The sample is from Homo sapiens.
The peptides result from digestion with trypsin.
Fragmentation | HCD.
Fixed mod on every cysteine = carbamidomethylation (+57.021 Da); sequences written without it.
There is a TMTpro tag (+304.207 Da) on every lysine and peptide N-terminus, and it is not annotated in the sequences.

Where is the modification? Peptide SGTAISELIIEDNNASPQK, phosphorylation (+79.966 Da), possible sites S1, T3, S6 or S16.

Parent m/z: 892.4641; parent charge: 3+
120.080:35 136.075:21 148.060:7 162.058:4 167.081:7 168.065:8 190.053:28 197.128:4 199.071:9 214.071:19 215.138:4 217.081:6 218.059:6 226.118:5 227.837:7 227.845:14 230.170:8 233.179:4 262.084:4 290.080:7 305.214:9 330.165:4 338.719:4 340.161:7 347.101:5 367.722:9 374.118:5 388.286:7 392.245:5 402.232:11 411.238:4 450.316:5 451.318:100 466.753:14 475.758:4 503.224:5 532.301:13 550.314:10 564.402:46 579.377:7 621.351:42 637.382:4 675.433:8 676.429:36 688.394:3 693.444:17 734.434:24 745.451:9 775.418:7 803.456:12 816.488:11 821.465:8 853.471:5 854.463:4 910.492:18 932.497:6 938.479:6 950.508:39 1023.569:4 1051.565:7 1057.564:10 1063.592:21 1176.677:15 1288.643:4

With the modification on S16 there is a fit to b7 at 950.508, b8 at 1063.592 and b9 at 1176.677; with it on S6 there is not. Compatible with b4 at 621.351, b5 at 734.434 and b7 at 950.508: S16. Not compatible: T3. A modification at S16 accounts for b4 at 621.351, b5 at 734.434 and b7 at 950.508, whereas one at S1 does not. The modification is on S16: SGTAISELIIEDNNAS(ph)PQK.

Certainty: 99%
Fragment matches: [(451.318, "y1"), (621.351, "b4"), (950.508, "b7"), (676.429, "y3"), (734.434, "b5"), (1063.592, "b8"), (1176.677, "b9"), (532.301, "b3-H2O"), (803.456, "b6-H2O"), (816.488, "y5-H3PO4"), (550.314, "b3"), (305.214, "cleaved tag"), (199.071, "int(SE-H2O)"), (745.451, "y4-H3PO4"), (821.465, "b6"), (579.377, "y2"), (932.497, "b7-H2O"), (217.081, "int(SE)"), (226.118, "int(PQ)"), (392.245, "b1"), (338.719, "y3²⁺"), (1288.643, "y9-H3PO4"), (330.165, "int(ISE)")]